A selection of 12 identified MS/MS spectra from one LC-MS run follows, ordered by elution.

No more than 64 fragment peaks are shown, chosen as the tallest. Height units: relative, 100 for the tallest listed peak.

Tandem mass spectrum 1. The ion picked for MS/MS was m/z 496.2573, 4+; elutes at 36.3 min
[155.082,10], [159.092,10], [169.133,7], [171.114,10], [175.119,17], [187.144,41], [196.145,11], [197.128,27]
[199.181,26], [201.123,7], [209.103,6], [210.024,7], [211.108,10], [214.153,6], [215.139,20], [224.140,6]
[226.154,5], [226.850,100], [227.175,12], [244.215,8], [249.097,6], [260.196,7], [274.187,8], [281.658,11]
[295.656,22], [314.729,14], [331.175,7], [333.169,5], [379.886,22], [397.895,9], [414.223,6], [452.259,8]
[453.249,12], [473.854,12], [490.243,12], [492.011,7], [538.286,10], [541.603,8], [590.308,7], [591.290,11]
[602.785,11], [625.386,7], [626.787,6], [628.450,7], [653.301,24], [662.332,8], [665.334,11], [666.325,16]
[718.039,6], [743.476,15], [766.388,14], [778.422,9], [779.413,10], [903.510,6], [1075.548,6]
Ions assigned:
187.144 y3 2+
214.153 a2
224.140 b2-H2O
260.196 y2
295.656 b5-H2O 2+
314.729 y5 2+
331.175 b6-H2O 2+
452.259 y7 2+
453.249 b4-H2O
538.286 y9 2+
590.308 b5-H2O
591.290 b5-NH3
628.450 y5
662.332 b6-NH3
743.476 y6
778.422 b7
903.510 y7
1075.548 y9
Possible sequences:
1. QLTQHAVEGDC(+57.02)DVRLLK, 90%
Calculated mass: 1981.0051 Da
Matched intensity: 29%
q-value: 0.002

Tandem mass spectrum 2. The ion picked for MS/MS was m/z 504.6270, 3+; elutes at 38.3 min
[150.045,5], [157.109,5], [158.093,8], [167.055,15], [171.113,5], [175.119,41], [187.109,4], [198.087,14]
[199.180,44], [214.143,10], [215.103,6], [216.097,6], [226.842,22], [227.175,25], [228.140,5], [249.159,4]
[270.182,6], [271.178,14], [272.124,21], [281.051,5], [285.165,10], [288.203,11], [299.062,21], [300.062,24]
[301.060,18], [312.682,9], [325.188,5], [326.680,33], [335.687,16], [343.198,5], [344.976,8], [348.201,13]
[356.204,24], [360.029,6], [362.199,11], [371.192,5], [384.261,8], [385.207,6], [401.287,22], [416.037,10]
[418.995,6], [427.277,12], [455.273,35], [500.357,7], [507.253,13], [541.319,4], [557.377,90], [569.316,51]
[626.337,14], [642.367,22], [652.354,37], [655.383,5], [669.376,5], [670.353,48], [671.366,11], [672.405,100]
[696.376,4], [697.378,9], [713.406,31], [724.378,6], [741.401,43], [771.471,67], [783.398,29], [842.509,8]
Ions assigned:
157.109 y1-H2O
158.093 y1-NH3
171.113 int. AV
175.119 y1
187.109 int. VD-CO
198.087 int. NT-H2O
199.180 int. II-CO
215.103 int. VD
216.097 int. NT
227.175 int. II
228.140 b4 2+
270.182 int. GVI
271.178 y2-NH3
272.124 int. VDG
285.165 b2
288.203 y2
326.680 b6-H2O 2+
335.687 b6 2+
356.204 b3
362.199 b7-H2O 2+
371.192 int. VDGV
384.261 y3-NH3
385.207 int. DGVI
401.287 y3
427.277 a4
455.273 b4
500.357 y4
541.319 a5
557.377 y5
569.316 b5
652.354 b6-H2O
655.383 y6-NH3
669.376 b13 2+
672.405 y6
713.406 a7
724.378 b7-NH3
741.401 b7
771.471 y7
842.509 y8
Possible sequences:
1. RQAVNTAVDGVIIR, 99%
Calculated mass: 1510.8580 Da
Matched intensity: 72%
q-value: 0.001

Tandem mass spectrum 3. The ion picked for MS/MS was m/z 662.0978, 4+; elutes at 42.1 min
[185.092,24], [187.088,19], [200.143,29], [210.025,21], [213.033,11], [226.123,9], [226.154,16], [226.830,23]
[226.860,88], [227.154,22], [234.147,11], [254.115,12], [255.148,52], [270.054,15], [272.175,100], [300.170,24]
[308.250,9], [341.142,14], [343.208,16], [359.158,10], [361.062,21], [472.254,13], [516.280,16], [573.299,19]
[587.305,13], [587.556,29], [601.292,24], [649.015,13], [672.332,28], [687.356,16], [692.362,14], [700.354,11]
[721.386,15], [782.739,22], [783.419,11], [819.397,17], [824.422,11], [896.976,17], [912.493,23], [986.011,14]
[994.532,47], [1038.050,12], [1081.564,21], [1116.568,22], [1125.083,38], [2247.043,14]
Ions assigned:
234.147 y2
272.175 a2
300.170 b2
359.158 int. PSSS
516.280 y5
573.299 y6
587.305 y23 4+
587.556 y23 4+ isotope
692.362 y20 3+
721.386 y21 3+
782.739 y23 3+
912.493 y9
986.011 y19-NH3 2+
994.532 y19 2+
1038.050 y20 2+
1081.564 y21 2+
1116.568 y22-NH3 2+
1125.083 y22 2+
Possible sequences:
1. WLPSSSPVTGYRVTTTPKNGPGQSK, 90%
Calculated mass: 2644.3609 Da
Matched intensity: 44%
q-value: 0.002

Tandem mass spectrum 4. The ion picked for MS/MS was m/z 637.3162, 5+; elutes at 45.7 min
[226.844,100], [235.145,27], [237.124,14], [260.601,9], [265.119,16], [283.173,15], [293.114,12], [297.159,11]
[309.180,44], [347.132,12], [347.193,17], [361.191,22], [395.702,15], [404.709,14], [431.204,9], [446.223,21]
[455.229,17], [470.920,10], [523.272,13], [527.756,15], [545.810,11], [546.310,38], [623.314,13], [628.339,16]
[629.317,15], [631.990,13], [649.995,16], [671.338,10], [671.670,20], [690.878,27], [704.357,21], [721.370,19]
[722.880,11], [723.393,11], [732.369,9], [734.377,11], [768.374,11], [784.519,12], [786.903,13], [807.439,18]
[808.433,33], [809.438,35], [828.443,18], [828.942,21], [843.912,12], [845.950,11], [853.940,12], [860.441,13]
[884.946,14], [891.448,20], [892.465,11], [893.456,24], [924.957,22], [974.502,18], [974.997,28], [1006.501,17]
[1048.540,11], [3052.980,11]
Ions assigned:
297.159 b5 2+
361.191 b7 2+
395.702 b8-H2O 2+
404.709 b8 2+
446.223 b9-H2O 2+
455.229 b9 2+
527.756 b10-H2O 2+
671.338 y16 3+
671.670 y16 3+ isotope
690.878 y12-CH4SO 2+
704.357 y17 3+
721.370 b7
722.880 y12 2+
786.903 y13 2+
828.443 y14-CH4SO 2+
828.942 y14-CH4SO 2+ isotope
860.441 y14 2+
891.448 b9-H2O
924.957 y15 2+
974.502 y16-CH4SO 2+
974.997 y16-CH4SO 2+ isotope
1006.501 y16 2+
Possible sequences:
1. LHRDAGASTYVYEFQHRPSFSSVM(+15.99)RPK, 85%
Calculated mass: 3181.5516 Da
Matched intensity: 37%
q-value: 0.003

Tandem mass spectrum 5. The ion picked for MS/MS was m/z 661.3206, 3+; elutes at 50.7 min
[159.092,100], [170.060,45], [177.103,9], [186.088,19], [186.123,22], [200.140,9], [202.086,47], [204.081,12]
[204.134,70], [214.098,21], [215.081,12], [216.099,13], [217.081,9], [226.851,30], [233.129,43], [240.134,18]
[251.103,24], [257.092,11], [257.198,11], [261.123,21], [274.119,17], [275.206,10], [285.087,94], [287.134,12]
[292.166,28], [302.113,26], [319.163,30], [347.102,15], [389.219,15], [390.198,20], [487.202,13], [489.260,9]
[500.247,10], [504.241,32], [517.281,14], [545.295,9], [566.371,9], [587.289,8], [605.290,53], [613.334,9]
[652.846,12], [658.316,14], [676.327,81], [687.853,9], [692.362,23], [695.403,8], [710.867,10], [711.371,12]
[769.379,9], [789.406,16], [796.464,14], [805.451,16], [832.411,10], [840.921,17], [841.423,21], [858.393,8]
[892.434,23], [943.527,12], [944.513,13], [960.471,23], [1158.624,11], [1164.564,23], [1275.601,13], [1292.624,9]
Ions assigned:
159.092 imm W
186.088 int. QG
186.123 y2-H2O
204.134 y2
216.099 int. TN
233.129 int. PY-CO
261.123 int. PY
274.119 a2
287.134 int. ATN
292.166 int. YK
302.113 b2
319.163 y3
389.219 int. PYK
390.198 y4
504.241 y5
517.281 int. PYKQ
605.290 y6
658.316 y7-H2O
676.327 y7
710.867 y14 2+
711.371 y14 2+ isotope
789.406 y8
840.921 y16 2+
841.423 y16 2+ isotope
960.471 y10
1164.564 y12
1275.601 y13-NH3
1292.624 y13
Possible sequences:
1. WDPYKQGFGNIATNADGK, 99%
Calculated mass: 1980.9330 Da
Matched intensity: 56%
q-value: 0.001

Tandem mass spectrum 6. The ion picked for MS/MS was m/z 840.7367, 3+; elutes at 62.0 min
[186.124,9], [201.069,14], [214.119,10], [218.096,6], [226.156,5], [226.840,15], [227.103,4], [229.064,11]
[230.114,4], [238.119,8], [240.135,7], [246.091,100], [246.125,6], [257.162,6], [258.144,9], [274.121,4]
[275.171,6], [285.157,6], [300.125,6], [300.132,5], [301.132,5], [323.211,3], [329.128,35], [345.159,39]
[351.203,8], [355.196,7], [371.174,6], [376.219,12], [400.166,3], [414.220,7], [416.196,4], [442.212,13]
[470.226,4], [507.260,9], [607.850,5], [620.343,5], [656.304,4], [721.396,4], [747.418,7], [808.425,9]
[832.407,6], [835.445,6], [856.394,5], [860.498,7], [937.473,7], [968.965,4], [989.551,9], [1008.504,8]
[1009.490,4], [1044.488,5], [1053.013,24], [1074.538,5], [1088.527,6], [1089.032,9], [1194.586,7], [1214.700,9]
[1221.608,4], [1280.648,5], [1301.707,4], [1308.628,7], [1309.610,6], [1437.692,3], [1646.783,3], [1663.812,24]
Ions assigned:
186.124 int. NV-CO
214.119 int. NV
218.096 a2
227.103 int. PE
229.064 b2-NH3
230.114 int. TQ
240.135 int. APA
246.091 b2
257.162 y2-H2O
258.144 y2-NH3
274.121 int. C(+57.02)L
275.171 y2
285.157 int. NVA
329.128 int. PAC(+57.02)
345.159 b3
355.196 int. PEK
371.174 int. C(+57.02)LP
376.219 y3
400.166 int. APAC(+57.02)
416.196 b4
442.212 int. PAC(+57.02)L
470.226 int. PEKD
507.260 y4
620.343 y5
656.304 int. PEKDW
721.396 y6
808.425 y7
832.407 y14 2+
937.473 y8
968.965 y16 2+
1008.504 y9
1044.488 y18-NH3 2+
1053.013 y18 2+
1088.527 y19 2+
1089.032 y19 2+ isotope
1194.586 y10
1308.628 b12-H2O
1309.610 y11
1437.692 y12
1646.783 y14-NH3
1663.812 y14
Possible sequences:
1. MNVAPAC(+57.02)LPEKDWAESTLMTQK, 99%
Calculated mass: 2519.1859 Da
Matched intensity: 75%
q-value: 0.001

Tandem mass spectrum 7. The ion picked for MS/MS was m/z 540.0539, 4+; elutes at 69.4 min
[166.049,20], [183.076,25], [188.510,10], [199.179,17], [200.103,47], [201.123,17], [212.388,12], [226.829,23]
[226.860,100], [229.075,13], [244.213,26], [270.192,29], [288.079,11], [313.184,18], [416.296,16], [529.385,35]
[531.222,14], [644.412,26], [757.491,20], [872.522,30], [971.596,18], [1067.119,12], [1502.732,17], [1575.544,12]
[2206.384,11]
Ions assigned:
183.076 b2-NH3
200.103 b2
270.192 y2-H2O
313.184 b3
416.296 y3
529.385 y4
644.412 y5
757.491 y6
872.522 y7
971.596 y8
Possible sequences:
1. AQLIDM(+15.99)KQLEVDIDIKIR, 90%
Calculated mass: 2156.1875 Da
Matched intensity: 46%
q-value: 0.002

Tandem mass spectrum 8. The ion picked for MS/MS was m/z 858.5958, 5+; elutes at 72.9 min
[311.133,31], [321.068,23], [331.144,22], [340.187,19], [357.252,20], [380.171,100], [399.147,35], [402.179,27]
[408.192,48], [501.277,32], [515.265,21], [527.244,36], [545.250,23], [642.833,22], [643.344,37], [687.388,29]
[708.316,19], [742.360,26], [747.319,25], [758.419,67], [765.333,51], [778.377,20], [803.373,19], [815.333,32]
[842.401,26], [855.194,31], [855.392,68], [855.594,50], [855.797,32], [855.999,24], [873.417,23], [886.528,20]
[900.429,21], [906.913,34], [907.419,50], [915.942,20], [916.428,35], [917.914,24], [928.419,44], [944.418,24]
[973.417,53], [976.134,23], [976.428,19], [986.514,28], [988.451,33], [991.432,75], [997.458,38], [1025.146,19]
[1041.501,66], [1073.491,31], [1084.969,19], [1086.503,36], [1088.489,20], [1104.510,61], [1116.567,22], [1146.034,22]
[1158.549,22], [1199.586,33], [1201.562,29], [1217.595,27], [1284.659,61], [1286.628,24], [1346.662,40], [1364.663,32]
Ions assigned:
321.068 int. C(+57.02)C(+57.02)
331.144 int. GC(+57.02)L
340.187 int. PEL
357.252 y3
380.171 b3-H2O
399.147 int. PADD
402.179 int. AGC(+57.02)L
408.192 int. PYF
501.277 y9 2+
527.244 b4-H2O
545.250 b4
642.833 y12 2+
687.388 y6
708.316 b5
742.360 b12-H2O 2+
747.319 b6-H2O
758.419 y7
765.333 b6
842.401 b14-H2O 2+
855.194 prec-NH3 5+
855.392 prec-NH3 5+ isotope
855.594 prec-NH3 5+ 2nd isotope
855.797 prec-NH3 5+ 3rd isotope
886.528 y8
906.913 b15-H2O 2+
907.419 b15-H2O 2+ isotope
915.942 b15 2+
917.914 y16 2+
973.417 b8-H2O
988.451 b16-H2O 2+
991.432 b8
997.458 b16 2+
1086.503 b9-H2O
1104.510 b9
1116.567 y10
1146.034 b19-NH3 2+
1199.586 b10-H2O
1217.595 b10
1284.659 y12
1346.662 b11-H2O
1364.663 b11
Possible sequences:
1. HPYFYGPELLFHAEEYKADFTEC(+57.02)C(+57.02)PADDKAGC(+57.02)LIPK, 90%
Calculated mass: 4287.9380 Da
Matched intensity: 71%
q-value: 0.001

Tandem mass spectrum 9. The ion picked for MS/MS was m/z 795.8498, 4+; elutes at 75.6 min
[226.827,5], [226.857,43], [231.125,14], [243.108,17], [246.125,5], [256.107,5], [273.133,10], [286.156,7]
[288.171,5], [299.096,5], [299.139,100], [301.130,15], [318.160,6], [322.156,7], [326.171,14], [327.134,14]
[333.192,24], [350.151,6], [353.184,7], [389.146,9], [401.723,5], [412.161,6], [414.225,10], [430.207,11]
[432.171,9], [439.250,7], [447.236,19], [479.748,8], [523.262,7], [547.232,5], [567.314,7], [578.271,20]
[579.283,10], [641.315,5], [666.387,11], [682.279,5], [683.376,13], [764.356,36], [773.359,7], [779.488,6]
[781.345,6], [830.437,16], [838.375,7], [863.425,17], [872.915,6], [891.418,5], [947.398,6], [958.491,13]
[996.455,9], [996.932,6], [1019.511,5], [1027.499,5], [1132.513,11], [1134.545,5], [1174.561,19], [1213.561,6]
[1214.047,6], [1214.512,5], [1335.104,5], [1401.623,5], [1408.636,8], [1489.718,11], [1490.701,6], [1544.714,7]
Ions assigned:
243.108 int. GGQ
299.139 a2
301.130 int. WGG
327.134 b2
333.192 y2
389.146 int. SWD
430.207 y3-NH3
432.171 int. WMN
447.236 y3
578.271 y4
764.356 y5
863.425 y6
1019.511 y8
1134.545 y9
1544.714 y13
Possible sequences:
1. YYWGGQYSWDMAKHGTDDGVVWMNWK, 90%
Calculated mass: 3179.3694 Da
Matched intensity: 43%
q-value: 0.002
Looks chimeric with: AWRPTAFQSELSDPVELQVAGS [z=3] - b3 414.225, b7 830.437, b8 958.491, b10 1174.561, b13 1489.718

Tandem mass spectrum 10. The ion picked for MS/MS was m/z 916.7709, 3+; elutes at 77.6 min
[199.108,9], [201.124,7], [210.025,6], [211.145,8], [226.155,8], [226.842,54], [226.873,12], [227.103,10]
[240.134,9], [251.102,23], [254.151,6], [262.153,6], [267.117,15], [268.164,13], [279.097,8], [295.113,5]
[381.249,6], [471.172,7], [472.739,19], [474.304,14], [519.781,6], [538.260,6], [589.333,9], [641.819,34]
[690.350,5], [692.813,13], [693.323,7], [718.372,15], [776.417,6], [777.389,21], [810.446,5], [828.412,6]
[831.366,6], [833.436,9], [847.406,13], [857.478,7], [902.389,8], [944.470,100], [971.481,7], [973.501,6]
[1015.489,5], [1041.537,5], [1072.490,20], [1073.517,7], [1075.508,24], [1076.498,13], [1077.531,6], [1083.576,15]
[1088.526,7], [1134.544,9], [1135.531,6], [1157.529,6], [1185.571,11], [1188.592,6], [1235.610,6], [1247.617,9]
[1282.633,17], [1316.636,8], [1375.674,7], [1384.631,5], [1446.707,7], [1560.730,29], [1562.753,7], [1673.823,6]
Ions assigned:
199.108 int. PE-CO
211.145 int. PL
227.103 int. PE
251.102 a2
262.153 y2
268.164 int. PLG
279.097 b2
381.249 int. PLGL
471.172 int. PEED
472.739 y8 2+
474.304 y4
538.260 y9 2+
589.333 y5
718.372 y6
828.412 b15-H2O 2+
847.406 y7
944.470 y8
973.501 b9
1075.508 y9
1088.526 b10
1188.592 y10
1235.610 y22 2+
1316.636 b12
1560.730 b14
1673.823 b15
Possible sequences:
1. DYPLGLARSDLDEDIMPEEDIVSR, 99%
Calculated mass: 2747.2960 Da
Matched intensity: 47%
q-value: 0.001

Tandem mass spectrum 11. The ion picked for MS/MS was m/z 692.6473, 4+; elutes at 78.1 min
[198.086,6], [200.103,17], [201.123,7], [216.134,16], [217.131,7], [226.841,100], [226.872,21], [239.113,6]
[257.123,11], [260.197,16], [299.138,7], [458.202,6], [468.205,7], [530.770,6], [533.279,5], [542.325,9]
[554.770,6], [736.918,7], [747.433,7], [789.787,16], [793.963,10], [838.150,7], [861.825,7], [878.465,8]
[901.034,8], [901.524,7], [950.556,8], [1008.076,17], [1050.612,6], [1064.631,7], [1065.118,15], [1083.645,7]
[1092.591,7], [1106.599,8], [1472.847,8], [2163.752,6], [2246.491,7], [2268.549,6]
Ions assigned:
200.103 int. AAG
257.123 int. GAQ
260.197 y2
542.325 y10 2+
736.918 y13 2+
838.150 y23 3+
861.825 y24 3+
901.034 y16 2+
950.556 y17 2+
1008.076 y18 2+
1064.631 y19 2+
1083.645 y10
1472.847 y13
Possible sequences:
1. LAAGAQQIDVSKLFLEPSRADIALLK, 90%
Calculated mass: 2766.5644 Da
Matched intensity: 30%
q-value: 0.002

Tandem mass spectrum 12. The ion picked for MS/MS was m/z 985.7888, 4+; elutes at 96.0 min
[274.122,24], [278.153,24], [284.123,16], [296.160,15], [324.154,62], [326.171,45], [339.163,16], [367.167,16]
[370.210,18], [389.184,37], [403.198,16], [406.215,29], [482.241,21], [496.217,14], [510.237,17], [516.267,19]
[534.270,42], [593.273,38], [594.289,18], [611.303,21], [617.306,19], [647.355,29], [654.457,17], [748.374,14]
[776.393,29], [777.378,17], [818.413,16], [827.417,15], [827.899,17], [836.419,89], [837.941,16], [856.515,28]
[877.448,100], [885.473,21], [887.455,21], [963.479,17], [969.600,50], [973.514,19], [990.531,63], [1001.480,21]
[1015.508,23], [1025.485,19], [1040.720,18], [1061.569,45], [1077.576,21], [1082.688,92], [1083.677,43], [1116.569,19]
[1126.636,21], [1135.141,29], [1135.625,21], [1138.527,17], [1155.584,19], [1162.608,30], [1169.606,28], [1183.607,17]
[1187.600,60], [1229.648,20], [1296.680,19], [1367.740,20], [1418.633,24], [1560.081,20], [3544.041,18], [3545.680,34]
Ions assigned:
278.153 y2
284.123 int. PAD
324.154 int. PPE
370.210 int. QLQ
389.184 y3-NH3
406.215 y3
510.237 int. PPEW
534.270 y4
647.355 y5
654.457 b6
776.393 y6
827.417 y14-H2O 2+
836.419 y14 2+
856.515 b8
877.448 y7
969.600 b9
973.514 y8-NH3
990.531 y8
1061.569 y9
1082.688 b10
1126.636 b21-NH3 2+
1135.141 b21 2+
1162.608 y10
Possible sequences:
1. LKVSLLSDLLPADFKSQLQTAPPEWTALTEIQQMK, 90%
Calculated mass: 3939.1067 Da
Matched intensity: 50%
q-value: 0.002

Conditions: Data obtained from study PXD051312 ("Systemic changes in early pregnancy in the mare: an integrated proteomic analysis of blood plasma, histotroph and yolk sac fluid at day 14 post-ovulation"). Sample organism: Equus caballus. Conditions of this sample: health: non-pregnant; time: day 14 post-ovulation. Digestion: trypsin. Precursors were fragmented using HCD.